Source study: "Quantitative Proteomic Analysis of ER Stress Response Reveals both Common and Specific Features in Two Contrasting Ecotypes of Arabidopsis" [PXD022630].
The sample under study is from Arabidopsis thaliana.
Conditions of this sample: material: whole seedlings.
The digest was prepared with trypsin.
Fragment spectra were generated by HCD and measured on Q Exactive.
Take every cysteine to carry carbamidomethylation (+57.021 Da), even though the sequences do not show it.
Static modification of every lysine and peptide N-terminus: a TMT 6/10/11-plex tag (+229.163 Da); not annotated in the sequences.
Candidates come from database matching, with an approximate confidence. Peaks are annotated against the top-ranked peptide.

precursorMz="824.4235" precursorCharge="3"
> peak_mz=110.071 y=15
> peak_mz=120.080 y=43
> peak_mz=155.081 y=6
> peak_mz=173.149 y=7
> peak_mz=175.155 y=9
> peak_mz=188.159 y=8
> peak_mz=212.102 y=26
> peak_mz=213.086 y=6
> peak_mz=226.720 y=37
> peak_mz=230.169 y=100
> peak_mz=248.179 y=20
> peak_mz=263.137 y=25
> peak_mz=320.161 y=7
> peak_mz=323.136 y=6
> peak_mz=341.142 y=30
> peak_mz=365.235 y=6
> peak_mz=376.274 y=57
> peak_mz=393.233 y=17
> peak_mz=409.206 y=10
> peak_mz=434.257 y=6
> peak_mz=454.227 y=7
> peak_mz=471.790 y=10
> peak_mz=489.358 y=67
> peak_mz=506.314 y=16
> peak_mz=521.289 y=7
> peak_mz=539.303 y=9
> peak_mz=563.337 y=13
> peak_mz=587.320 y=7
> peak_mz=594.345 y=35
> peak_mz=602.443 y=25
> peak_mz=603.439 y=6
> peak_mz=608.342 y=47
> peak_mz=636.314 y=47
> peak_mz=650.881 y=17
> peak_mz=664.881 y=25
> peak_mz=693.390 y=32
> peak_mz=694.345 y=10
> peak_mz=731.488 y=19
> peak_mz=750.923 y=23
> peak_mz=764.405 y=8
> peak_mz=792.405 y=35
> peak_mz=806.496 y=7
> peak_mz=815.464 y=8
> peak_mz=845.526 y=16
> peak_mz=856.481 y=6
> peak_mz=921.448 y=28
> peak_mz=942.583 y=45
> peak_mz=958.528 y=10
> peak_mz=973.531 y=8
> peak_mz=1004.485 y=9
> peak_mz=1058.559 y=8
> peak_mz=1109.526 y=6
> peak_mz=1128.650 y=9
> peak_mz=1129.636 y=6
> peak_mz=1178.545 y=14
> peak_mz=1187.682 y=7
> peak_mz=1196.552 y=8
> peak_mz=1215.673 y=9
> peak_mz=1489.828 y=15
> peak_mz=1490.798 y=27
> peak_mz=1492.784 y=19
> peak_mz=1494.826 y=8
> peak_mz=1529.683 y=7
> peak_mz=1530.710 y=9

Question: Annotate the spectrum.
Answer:
376.27  y1
489.36  y2
602.44  y3
731.49  y4
845.53  y5
942.58  y6
471.79  y6 2+
1128.65  y8
434.26  b2
521.29  b3
636.31  b4
792.41  b6
921.45  b7
1109.53  b9
1196.55  b10
1529.68  b13
1004.49  b8-H2O
1178.55  b10-H2O
764.41  a6
323.14  int EPN-H2O
341.14  int EPN
454.23  int PNEI
120.08  immonium F
230.17  intact tag
603.44  y3 isotope
1129.64  y8 isotope
1530.71  b13 isotope

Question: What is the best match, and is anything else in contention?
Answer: FGSN(deam)GVETSSFGEPNEILK
Assignment confidence: very high, 99%
Alternatives: none

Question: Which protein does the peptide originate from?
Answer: Beta-fructofuranosidase, insoluble isoenzyme CWINV1 (CWINV1, Q43866), residues 256 to 274 (shared; other genes: 5).

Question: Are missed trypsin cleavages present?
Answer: It has none.